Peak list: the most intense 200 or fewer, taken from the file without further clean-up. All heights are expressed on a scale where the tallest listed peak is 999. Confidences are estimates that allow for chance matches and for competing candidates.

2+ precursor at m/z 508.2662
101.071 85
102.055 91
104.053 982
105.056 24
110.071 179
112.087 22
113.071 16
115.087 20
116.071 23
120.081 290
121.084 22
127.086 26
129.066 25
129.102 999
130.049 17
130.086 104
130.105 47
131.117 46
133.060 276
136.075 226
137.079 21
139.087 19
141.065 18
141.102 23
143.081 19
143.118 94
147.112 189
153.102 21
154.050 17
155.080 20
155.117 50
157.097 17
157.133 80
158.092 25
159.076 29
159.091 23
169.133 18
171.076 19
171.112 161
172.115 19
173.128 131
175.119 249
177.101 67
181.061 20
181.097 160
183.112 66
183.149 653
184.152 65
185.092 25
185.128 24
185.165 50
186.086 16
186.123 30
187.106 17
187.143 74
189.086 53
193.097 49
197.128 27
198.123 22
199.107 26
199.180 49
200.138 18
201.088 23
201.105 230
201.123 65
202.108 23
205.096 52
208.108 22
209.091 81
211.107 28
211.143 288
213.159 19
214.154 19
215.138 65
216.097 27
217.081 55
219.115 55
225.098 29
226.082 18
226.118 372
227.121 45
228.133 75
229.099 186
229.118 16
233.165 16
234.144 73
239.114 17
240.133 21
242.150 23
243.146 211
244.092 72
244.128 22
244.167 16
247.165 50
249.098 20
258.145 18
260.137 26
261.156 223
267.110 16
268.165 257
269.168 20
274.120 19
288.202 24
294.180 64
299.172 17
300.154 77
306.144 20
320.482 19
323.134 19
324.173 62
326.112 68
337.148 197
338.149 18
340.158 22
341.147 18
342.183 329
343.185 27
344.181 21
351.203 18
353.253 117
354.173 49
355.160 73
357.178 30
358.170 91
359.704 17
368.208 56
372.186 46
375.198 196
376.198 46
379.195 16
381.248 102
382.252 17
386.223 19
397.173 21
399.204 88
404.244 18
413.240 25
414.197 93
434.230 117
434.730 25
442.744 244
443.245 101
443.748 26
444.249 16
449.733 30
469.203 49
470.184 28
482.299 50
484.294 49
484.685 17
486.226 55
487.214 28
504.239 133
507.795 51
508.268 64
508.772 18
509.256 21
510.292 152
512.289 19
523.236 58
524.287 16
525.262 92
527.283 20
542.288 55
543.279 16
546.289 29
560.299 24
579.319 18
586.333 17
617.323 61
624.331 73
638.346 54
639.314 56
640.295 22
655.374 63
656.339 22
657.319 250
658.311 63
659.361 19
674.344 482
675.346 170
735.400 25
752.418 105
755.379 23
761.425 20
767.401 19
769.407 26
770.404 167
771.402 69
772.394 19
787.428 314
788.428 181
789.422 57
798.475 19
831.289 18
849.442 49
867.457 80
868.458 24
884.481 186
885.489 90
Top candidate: MPLGLENKN, confident, 99%
Modified residues: none | Formula: C43H74N12O14S | Monoisotopic mass: 1014.5168 Da | Mass error: +1.0 ppm | Cleavages seen: 8 of 8 | Protein match: Caprin homolog (Capr, Q9I7D3) | Location: 953-961 | Organism: Drosophila melanogaster | Order not shown by the fragments: none
Peak labels: 104.053 M immonium, 674.344 y6+, 342.183 b3+, 787.428 y7+, 133.060 y1+, 268.165 int PLG, 657.319 y6-NH3+, 442.744 y8++, 201.105 a2+, 261.156 y2+, 243.146 y2-H2O+, 375.198 y3+, 884.481 y8+, 229.099 b2+, 788.428 y7+ iso1, 675.346 y6+ iso1, 770.404 y7-NH3+, 510.292 int PLGLE, 504.239 y4+, 434.230 y8-NH3++, 381.248 int PLGL, 443.245 y8++ iso1, 414.197 int GLEN, 102.055 E immonium, 358.170 y3-NH3+, 885.489 y8+ iso1, 399.204 b4+, 867.457 y8-NH3+, 300.154 int GLE, 624.331 int PLGLEN, 771.402 y7-NH3+ iso1, 324.173 b3-H2O+, 617.323 y5+, 486.226 y4-H2O+, 354.173 int ENK-H2O, 484.294 a5+, 372.186 int ENK, 376.198 y3+ iso1, 357.178 int LEN, 487.214 y4-NH3+, 343.185 b3+ iso1, 443.748 y8++ iso2, 413.240 int LGLE, 434.730 y8-NH3++ iso1, 868.458 y8-NH3+ iso1, 105.056 M immonium iso1, 755.379 b7+, 202.108 a2+ iso1, 656.339 y6-H2O+, 244.128 y2-NH3+, 269.168 int PLG iso1, 512.289 b5+, 382.252 int PLGL iso1, 444.249 y8++ iso3

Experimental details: Derived from Drosophila melanogaster. Proteins were proteolysed with trypsin. Fragment spectra were generated by HCD and measured on Q Exactive.